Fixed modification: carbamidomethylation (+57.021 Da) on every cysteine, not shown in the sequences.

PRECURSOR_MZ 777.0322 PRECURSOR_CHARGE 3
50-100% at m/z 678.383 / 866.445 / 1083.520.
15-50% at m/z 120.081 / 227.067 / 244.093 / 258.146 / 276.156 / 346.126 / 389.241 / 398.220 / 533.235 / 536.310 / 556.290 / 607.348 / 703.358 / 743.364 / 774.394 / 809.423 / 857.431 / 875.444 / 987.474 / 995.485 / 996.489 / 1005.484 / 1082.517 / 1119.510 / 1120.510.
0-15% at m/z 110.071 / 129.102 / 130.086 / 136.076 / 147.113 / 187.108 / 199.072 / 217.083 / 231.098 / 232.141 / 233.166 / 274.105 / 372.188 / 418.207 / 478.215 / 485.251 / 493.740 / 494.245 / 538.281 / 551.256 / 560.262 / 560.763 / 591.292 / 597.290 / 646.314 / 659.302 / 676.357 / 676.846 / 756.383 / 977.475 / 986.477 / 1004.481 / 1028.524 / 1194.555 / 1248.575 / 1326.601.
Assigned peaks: 110.071 is immonium H, 120.081 is immonium F, 129.102 is y1-H2O, 130.086 is y1-NH3, 147.113 is y1, 199.072 is internal-SE-H2O, 217.083 is internal-SE, 231.098 is internal-TE, 233.166 is a2, 244.093 is internal-DQ, 258.146 is y2-H2O, 274.105 is internal-SEG, 276.156 is y2, 346.126 is internal-TED, 389.241 is y3, 398.220 is b3, 485.251 is b4, 493.740 is b9-H2O++, 536.310 is y4, 538.281 is b5-H2O, 551.256 is b10-H2O++, 556.290 is b5, 560.262 is b10++, 560.763 is b10++ isotope, 607.348 is y5, 678.383 is y6, 703.358 is b6, 756.383 is b7-H2O, 774.394 is b7, 809.423 is y7, 857.431 is b8-H2O, 866.445 is y8, 875.444 is b8, 977.475 is y9-H2O, 986.477 is b9-H2O, 987.474 is b9-H2O isotope, 995.485 is y9, 996.489 is y9 isotope, 1004.481 is b9, 1082.517 is y10, 1083.520 is y10 isotope, 1119.510 is b10, 1120.510 is b10 isotope
Top hit: LFHSAFATEDQSEGMAAFIEK, very high, 99%
PTMs: none; Theoretical neutral mass: 2328.0732 Da; Error: +0.7 ppm; Intensity explained: 80%; Backbone bonds with an ion: 18 of 20; Protein match: Probable enoyl-CoA hydratase EchA8 (echA8, P9WNN9); Protein's organism: Mycobacterium tuberculosis; Neutral mass: 2328.075 Da; Residues whose order the peaks leave open: L1-H3
Probable co-eluting peptide: KVVDGVVSDEIVYLTADEEDRHVVAQANSPIDADGR (5+), giving 232.141 is y2, 418.207 is y4, 533.235 is y5, 646.314 is y6, 1028.524 is b10

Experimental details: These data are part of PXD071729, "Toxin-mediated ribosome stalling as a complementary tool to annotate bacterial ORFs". Sampled organism(s): Mycobacterium tuberculosis H37Rv. Digestion protease: trypsin. Instrument: Orbitrap Eclipse.